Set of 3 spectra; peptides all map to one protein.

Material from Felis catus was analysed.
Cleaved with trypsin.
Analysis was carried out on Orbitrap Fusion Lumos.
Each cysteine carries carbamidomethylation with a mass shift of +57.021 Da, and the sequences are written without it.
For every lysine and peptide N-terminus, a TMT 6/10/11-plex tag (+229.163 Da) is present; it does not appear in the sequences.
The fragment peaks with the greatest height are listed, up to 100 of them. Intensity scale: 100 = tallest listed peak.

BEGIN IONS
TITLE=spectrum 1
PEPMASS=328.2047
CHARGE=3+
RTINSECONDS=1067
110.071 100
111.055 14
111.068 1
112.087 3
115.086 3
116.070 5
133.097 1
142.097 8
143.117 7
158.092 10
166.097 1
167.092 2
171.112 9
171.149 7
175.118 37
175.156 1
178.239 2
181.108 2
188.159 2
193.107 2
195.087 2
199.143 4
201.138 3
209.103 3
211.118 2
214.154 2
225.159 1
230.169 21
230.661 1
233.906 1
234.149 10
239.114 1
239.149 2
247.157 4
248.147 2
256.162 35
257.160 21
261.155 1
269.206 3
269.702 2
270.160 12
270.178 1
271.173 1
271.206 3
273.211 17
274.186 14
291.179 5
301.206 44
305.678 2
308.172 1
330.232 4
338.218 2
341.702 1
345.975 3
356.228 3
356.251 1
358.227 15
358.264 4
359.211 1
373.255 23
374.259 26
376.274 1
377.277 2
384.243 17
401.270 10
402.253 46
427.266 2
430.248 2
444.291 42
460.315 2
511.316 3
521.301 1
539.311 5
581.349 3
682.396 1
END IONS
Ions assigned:
* 175.118 = y1
* 274.186 = y2
* 373.255 = y3
* 444.291 = y4
* 581.349 = y5
* 291.179 = y5 2+
* 682.396 = y6
* 341.702 = y6 2+
* 301.206 = b1
* 402.253 = b2
* 539.311 = b3
* 270.160 = b3 2+
* 305.678 = b4 2+
* 158.092 = y1-NH3
* 257.160 = y2-NH3
* 356.228 = y3-NH3
* 427.266 = y4-NH3
* 384.243 = b2-H2O
* 521.301 = b3-H2O
* 261.155 = b3-H2O 2+
* 273.211 = a1
* 374.259 = a2
* 511.316 = a3
* 143.117 = AV-CO internal
* 171.112 = AV internal
* 171.149 = VV-CO internal
* 181.108 = HA-CO internal
* 199.143 = VV internal
* 209.103 = HA internal
* 211.118 = TH-CO internal
* 239.114 = TH internal
* 308.172 = HAV internal
* 110.071 = H immonium
* 112.087 = R-NH3 immonium
* 230.169 = intact tag
Peptide matches:
  ATHAVVR (0.99)

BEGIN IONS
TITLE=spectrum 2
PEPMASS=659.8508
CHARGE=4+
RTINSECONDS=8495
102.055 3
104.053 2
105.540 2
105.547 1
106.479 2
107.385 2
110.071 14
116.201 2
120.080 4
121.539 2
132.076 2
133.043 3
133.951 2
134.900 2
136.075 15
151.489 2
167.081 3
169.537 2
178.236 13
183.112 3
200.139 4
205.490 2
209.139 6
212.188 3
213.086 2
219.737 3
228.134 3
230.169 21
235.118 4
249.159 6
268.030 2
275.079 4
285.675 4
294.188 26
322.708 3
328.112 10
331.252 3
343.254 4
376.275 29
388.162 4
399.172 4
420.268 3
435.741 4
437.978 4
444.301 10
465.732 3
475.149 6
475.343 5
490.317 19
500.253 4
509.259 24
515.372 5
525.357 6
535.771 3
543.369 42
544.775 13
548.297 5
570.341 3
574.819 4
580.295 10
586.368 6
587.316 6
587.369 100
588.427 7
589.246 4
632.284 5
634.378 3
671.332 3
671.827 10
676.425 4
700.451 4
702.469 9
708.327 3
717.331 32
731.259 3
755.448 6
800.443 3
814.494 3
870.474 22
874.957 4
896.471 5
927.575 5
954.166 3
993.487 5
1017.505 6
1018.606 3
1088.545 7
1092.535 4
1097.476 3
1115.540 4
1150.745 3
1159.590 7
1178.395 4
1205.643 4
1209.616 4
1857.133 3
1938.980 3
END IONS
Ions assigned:
* 376.275 = y1
* 490.317 = y2
* 587.369 = y3
* 294.188 = y3 2+
* 700.451 = y4
* 814.494 = y5
* 927.575 = y6
* 343.254 = b1
* 444.301 = b2
* 543.369 = b3
* 755.448 = b5
* 870.474 = b6
* 1017.505 = b7
* 1088.545 = b8
* 1159.590 = b9
* 570.341 = y3-NH3
* 285.675 = y3-NH3 2+
* 525.357 = b3-H2O
* 515.372 = a3
* 200.139 = LN-CO internal
* 213.086 = PD internal
* 228.134 = LN internal
* 275.079 = NC internal
* 328.112 = PDD internal
* 388.162 = NCI internal
* 475.149 = PDDM(ox) internal
* 104.053 = M immonium
* 133.043 = C(cam) immonium
* 136.075 = Y immonium
* 230.169 = intact tag
Peptide matches:
  LTVPDDM(ox)AANCIYLNIPNK (0.99)

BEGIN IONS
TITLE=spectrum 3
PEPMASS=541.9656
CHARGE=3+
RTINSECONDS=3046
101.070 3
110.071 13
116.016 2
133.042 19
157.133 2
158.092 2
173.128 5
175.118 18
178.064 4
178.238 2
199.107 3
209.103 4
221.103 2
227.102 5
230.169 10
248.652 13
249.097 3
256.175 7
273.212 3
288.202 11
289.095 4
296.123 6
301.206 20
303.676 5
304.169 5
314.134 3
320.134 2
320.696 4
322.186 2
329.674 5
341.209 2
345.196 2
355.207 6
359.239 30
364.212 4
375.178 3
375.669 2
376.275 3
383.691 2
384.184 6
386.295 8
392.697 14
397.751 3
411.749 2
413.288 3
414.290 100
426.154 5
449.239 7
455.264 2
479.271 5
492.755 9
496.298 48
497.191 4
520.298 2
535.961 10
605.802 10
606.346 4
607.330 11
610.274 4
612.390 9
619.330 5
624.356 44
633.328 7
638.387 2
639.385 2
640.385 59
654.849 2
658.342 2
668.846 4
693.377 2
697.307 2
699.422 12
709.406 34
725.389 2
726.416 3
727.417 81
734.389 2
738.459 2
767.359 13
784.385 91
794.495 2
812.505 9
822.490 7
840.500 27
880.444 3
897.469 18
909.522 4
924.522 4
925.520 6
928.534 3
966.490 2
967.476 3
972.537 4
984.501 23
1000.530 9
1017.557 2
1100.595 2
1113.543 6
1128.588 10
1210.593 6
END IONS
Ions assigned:
* 175.118 = y1
* 288.202 = y2
* 359.239 = y3
* 496.298 = y4
* 248.652 = y4 2+
* 624.356 = y5
* 784.385 = y6
* 392.697 = y6 2+
* 897.469 = y7
* 449.239 = y7 2+
* 984.501 = y8
* 492.755 = y8 2+
* 1113.543 = y9
* 1210.593 = y10
* 605.802 = y10 2+
* 301.206 = b1
* 414.290 = b2
* 640.385 = b4
* 727.417 = b5
* 840.500 = b6
* 1000.530 = b7
* 1128.588 = b8
* 633.328 = b9 2+
* 668.846 = b10 2+
* 725.389 = b11 2+
* 158.092 = y1-NH3
* 479.271 = y4-NH3
* 607.330 = y5-NH3
* 304.169 = y5-NH3 2+
* 767.359 = y6-NH3
* 384.184 = y6-NH3 2+
* 880.444 = y7-NH3
* 966.490 = y8-H2O
* 967.476 = y8-NH3
* 709.406 = b5-H2O
* 822.490 = b6-H2O
* 273.212 = a1
* 386.295 = a2
* 612.390 = a4
* 699.422 = a5
* 812.505 = a6
* 972.537 = a7
* 1100.595 = a8
* 535.961 = precursor-H2O 3+
* 199.107 = PE-CO internal
* 209.103 = HA internal
* 227.102 = PE internal
* 289.095 = CQ internal
* 296.123 = PES-H2O internal
* 314.134 = PES internal
* 322.186 = HAL internal
* 426.154 = CQH internal
* 497.191 = CQHA internal
* 101.070 = Q immonium
* 110.071 = H immonium
* 133.042 = C(cam) immonium
* 230.169 = intact tag
Peptide matches:
  ALPESLCQHALR (0.99)

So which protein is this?
Dimethylargininase (DDAH1, A0ABI7YPM5).

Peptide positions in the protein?
ATHAVVR (13-19), ALPESLCQHALR (20-31), LTVPDDMAANCIYLNIPNK (212-230).

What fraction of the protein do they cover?
38 of 374 residues (10%).